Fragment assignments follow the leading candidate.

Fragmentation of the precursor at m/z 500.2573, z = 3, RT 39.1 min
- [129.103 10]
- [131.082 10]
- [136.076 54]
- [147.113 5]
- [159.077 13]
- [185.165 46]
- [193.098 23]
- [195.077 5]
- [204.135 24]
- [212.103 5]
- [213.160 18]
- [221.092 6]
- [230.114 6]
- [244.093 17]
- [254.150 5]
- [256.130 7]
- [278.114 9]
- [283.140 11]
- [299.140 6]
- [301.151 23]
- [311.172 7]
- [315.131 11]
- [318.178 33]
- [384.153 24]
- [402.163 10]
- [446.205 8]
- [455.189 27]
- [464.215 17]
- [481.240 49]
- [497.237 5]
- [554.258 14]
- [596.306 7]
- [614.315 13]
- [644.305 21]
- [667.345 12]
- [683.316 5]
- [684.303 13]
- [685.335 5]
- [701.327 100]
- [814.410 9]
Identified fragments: {"y1 +K": 147.113, "y2 +G": 204.135, "y3 +N": 318.178, "y4 +Y": 481.240, "y5 +Y": 644.305, "y6 +G": 701.327, "y7 +L": 814.410, "b2 +VL": 213.160, "b7": 614.315, "y1-H2O": 129.103, "y3-NH3": 301.151, "y4-NH3": 464.215, "y6-NH3": 684.303, "b7-H2O": 596.306, "b8-H2O": 667.345, "a2": 185.165, "int. SA-CO": 131.082, "int. SA": 159.077, "int. GY-CO": 193.098, "int. SAA-H2O": 212.103, "int. GY": 221.092, "int. SAA": 230.114, "int. AGD": 244.093, "int. YN": 278.114, "int. AAGD": 315.131, "int. GYY": 384.153, "int. LGYY": 497.237, "Imm-Y": 136.076}
ID: VLSAAGDALGYYNGK [99%]
Modifications: none; Elemental formula: C67H103N17O22; Error: +2.5 ppm; Matched intensity: 84%; From protein: ADP-ribosylhydrolase ARH1 (ADPRH, P54922); Position in protein: 9-23; Organism: Homo sapiens; Residues the ladder does not order: V1-L2, S3-D7

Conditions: The sample comes from Homo sapiens. Fragmentation was done with HCD.